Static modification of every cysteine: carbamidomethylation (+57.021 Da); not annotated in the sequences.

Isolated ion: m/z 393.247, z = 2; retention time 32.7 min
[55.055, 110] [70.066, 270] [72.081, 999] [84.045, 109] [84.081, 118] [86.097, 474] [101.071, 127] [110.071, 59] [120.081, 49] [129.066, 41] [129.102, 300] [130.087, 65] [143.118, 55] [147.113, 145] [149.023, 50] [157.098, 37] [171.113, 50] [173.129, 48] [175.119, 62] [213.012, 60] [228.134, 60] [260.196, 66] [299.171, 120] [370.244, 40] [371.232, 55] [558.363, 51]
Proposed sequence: AGVAVQLK
Conf.: almost certain, 99%
Theoretical neutral mass: 784.4807 Da
Explained intensity: 80%
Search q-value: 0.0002
Precursor neutral mass: 784.479 Da
Order taken from the database: A1-G2, V5-Q6
Fragment annotation:
[55.055, 110](none) [70.066, 270](none) [72.081, 999](Imm-V) [84.045, 109](Imm-Q-NH3) [84.081, 118](Imm-K-NH3) [86.097, 474](Imm-L/I) [101.071, 127](a2) [110.071, 59](none) [120.081, 49](none) [129.066, 41](b2) [129.102, 300](y1-H2O) [130.087, 65](y1-NH3) [143.118, 55](internal VA-CO) [147.113, 145](y1) [149.023, 50](none) [157.098, 37](internal GV) [171.113, 50](internal VA) [173.129, 48](none) [175.119, 62](none) [213.012, 60](none) [228.134, 60](b3) [260.196, 66](y2) [299.171, 120](b4) [370.244, 40](y3-H2O) [371.232, 55](y3-NH3) [558.363, 51](y5)

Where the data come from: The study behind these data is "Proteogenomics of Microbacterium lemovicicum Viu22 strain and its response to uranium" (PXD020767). Sample origin: Microbacterium sp. LEw-1055. The sample: strain: Viu22. Protein digestion was performed with trypsin. The instrument was Q Exactive HF.